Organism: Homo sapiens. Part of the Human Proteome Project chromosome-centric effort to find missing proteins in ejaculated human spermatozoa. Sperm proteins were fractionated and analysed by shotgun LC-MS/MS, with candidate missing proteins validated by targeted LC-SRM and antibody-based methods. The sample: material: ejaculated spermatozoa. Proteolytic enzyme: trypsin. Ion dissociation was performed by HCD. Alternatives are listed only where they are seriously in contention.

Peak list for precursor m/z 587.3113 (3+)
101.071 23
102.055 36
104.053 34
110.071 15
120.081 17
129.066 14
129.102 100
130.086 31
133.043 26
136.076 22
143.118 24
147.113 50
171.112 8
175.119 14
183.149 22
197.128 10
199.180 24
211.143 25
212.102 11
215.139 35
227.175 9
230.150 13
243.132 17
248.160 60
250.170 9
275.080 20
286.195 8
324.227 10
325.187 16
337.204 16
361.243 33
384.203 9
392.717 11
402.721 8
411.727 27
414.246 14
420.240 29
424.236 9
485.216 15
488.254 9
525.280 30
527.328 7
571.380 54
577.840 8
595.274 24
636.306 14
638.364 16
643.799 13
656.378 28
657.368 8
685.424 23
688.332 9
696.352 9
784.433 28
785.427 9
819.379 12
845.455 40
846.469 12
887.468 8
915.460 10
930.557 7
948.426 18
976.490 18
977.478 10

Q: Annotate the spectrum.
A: 101.071 is immonium Q | 102.055 is immonium E | 104.053 is immonium M | 129.102 is y1-H2O+ | 130.086 is y1-NH3+ | 133.043 is immonium C(cam) | 147.113 is y1+ | 183.149 is internal PI-CO | 197.128 is internal IT-H2O | 199.180 is internal II-CO | 211.143 is internal PI | 212.102 is internal NP | 215.139 is internal IT | 227.175 is internal II | 230.150 is y2-H2O+ | 243.132 is internal EL | 248.160 is y2+ | 275.080 is internal C[+57.0215]N | 286.195 is y5++ | 324.227 is internal PII | 325.187 is internal NPI | 361.243 is y3+ | 384.203 is b6-NH3++ | 392.717 is b6++ | 414.246 is b3+ | 485.216 is internal C[+57.0215]NPI | 527.328 is b4+ | 571.380 is y5+ | 595.274 is b9++ | 638.364 is b5-H2O+ | 643.799 is b10++ | 656.378 is b5+ | 685.424 is y6+ | 784.433 is b6+ | 845.455 is y7+ | 915.460 is b7+ | 976.490 is y8+

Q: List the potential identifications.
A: RKELEQMC[+57.0215]NPIITK (0.99)